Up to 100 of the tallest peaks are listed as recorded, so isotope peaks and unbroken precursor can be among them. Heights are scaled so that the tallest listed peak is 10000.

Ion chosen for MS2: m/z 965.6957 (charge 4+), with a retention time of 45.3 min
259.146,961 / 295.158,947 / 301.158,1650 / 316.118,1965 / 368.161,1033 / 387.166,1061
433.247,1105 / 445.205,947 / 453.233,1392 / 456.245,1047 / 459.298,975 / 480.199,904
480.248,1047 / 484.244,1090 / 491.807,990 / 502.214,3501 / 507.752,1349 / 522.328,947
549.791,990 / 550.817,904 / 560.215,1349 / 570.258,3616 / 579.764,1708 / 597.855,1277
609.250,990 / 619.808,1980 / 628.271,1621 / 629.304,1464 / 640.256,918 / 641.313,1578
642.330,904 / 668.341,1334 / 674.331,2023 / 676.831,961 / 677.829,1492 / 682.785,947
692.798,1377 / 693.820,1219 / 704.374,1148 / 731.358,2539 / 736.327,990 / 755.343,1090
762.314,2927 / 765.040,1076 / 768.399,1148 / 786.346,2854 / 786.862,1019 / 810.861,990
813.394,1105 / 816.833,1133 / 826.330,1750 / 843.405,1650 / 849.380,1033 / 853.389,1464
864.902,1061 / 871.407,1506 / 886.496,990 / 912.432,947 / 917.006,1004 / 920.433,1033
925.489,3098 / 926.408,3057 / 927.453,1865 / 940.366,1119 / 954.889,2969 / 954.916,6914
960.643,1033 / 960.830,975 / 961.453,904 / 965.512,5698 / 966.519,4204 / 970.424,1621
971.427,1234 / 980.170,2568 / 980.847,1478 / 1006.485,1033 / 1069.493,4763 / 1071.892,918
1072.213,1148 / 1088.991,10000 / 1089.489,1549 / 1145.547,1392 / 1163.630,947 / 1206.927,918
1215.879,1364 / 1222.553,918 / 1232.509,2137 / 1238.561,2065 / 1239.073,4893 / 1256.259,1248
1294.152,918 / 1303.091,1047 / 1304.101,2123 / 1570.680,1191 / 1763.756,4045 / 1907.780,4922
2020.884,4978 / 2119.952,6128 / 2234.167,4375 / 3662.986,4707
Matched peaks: y4 (480.248), y6 +HG (674.331), y7 +G (731.358), y12 (1232.509), y17 (1763.756), y19 +GS (1907.780), y20 +L (2020.884), y21 +V (2119.952), y22^2+ +G (1088.991), y23^2+ +L (1145.547), y25^2+ +GE (1238.561), y26^2+ +E (1303.091), b9 (970.424), b10 +V (1069.493), b15 (1570.680), b18^2+ +LGV (920.433), y16-H2O^2+ (816.833), b11-NH3^2+ (570.258), p-NH3^4+ (961.453), b9 13C (971.427), y22^2+ 13C (1089.489), y25^2+ 13C (1239.073)
Likeliest peptide: VVQMAHSC(+57.02)GVSVEGELGVLGSLETGMGEAEDGHGFEGK (90%)
Elemental formula: C161H255N45O59S3 | Bond coverage: 14 of 37 | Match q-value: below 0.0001 | Protein match: Fructose-1,6-bisphosphate aldolase (CCNA_03360, A0A0H3CBD8) | Protein's organism: Caulobacter vibrioides | Neutral mass: 3858.754 Da

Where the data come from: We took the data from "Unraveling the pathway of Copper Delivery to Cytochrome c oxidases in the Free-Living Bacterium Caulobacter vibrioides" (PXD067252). The material is from Caulobacter vibrioides NA1000. Sample details: strain: NA1000; material: whole cells. Digest: trypsin. Spectra were acquired on timsTOF Pro.